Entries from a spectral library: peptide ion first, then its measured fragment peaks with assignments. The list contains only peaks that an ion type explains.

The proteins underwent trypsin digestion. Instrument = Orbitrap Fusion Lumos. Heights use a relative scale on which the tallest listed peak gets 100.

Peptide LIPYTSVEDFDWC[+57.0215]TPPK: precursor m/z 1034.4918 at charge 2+
120.0793 3 Imm-F
129.1011 6 y1-18
136.0749 10 Imm-Y
147.1120 5 y1
159.0910 3 Imm-W
189.0856 2 internal TS
199.1804 21 a2
226.1546 5 y2-18
227.1739 7 b2
233.1278 62 internal PY-28
244.1649 24 y2
261.1229 40 internal PY
265.1168 6 internal YT
323.2078 4 y3-18
324.2261 3 b3
341.2172 100 y3
344.1571 10 internal PYT-18
362.1701 23 internal PYT
442.2650 10 y4
449.2039 6 internal PYTS
548.2697 3 internal PYTSV
602.2956 11 y5
788.3739 15 y6
903.3982 15 y7
1050.4681 14 y8
1165.4867 16 y9
1294.5295 28 y10
1393.6035 6 y11
1480.6292 19 y12
How sure: 0.99

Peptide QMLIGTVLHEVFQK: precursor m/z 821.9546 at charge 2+
101.0704 13 a1
110.0710 7 Imm-H
120.0805 8 Imm-F
129.1021 8 y1-18
147.1128 15 y1
232.1105 25 a2
242.0947 23 b2-18
243.0786 8 b2-17
245.1310 6 internal ML
257.1599 5 y2-18
258.1443 16 y2-17
260.1056 68 b2
275.1702 5 y2
276.1337 8 internal FQ
355.1795 24 b3-18
356.1640 15 b3-17
366.1767 6 internal HEV
373.1894 68 b3
380.1926 7 internal LHE
422.2360 20 y3
468.2614 7 b4-18
469.2480 6 b4-17
479.2618 9 internal VLHE
521.3091 10 y4
552.7969 6 b10-18^2
553.2901 6 b10-17^2
626.3346 13 b6-18
635.8542 6 y11^2
650.3496 25 y5
725.4078 7 b7-18
770.3862 6 y6-17
787.4014 30 y6
883.4670 12 y7-17
900.4947 31 y7
976.5217 6 b9-17
999.5662 11 y8
1100.5992 8 y9
1105.5782 15 b10-17
1139.6138 16 y10-18
1157.6270 100 y10
1270.7122 40 y11
1383.7889 27 y12
How sure: 0.99

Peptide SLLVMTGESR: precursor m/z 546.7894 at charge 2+
104.0526 1 Imm-M
158.0923 2 y1-17
173.1281 53 a2
175.1187 5 y1
185.1644 14 internal LV-28
199.1794 1 internal LL-28
201.1230 50 b2
213.1593 8 internal LV
227.1749 1 internal LL
233.0944 1 internal MT
245.1243 3 y2-17
262.1505 14 y2
314.2065 35 b3
331.6502 1 y6-18^2
332.1629 1 internal VMT
381.1810 1 y7-18^2
385.2795 1 a4
391.1943 1 y3
395.2634 1 b4-18
413.2742 4 b4
445.2452 1 internal LVMT
448.2138 16 y4
532.2402 2 y5-17
549.2614 35 y5
662.2921 7 y6-18
680.3015 100 y6
761.3558 3 y7-18
779.3698 74 y7
874.4421 1 y8-18
892.4533 48 y8
How sure: 0.99

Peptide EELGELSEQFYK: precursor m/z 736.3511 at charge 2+
102.0548 11 a1
120.0806 59 Imm-F
129.1022 9 y1-18
136.0755 100 Imm-Y
147.1125 15 y1
231.0963 33 a2
241.0813 21 b2-18
259.0916 57 b2
300.1547 31 internal ELG
310.1753 20 y2
345.1401 10 internal SEQ
354.1655 26 b3-18
411.1863 18 b4-18
457.2414 15 y3
540.2247 8 b5-18
568.2715 12 y4-17
585.3027 18 y4
714.3441 16 y5
801.3755 72 y6
914.4600 67 y7
1043.5021 17 y8
1082.5057 9 y9-18
1100.5237 82 y9
1213.6082 32 y10
How sure: 0.99